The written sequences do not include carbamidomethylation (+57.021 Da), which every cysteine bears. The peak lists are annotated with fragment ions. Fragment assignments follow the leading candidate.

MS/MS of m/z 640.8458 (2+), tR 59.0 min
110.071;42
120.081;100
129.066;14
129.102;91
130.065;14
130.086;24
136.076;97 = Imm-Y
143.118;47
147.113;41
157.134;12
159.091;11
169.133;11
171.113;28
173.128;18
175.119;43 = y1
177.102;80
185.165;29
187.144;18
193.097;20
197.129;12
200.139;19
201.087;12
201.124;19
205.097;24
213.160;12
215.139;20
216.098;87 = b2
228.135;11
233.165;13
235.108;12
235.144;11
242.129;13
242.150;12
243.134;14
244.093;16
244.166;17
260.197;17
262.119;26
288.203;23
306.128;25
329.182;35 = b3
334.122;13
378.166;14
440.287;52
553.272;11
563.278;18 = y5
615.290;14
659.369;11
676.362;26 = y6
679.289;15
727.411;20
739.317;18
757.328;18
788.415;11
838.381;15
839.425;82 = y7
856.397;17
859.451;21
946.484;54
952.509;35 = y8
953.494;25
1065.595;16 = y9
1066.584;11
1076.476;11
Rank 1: TNLIYLTETGR
Probability: 99%
Lower-ranked matches: none close
Modified residues: none
Elemental formula: C56H93N15O19
Calculated monoisotopic mass: 1279.6772 Da
Mass error: -0.1 ppm
Measured neutral mass: 1279.677 Da
Order not fixed by the main ion series: T1-N2, T7-G10

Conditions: Enzyme used for proteolysis: trypsin. The instrument in this experiment was Orbitrap Exploris 480; ions were fragmented by HCD.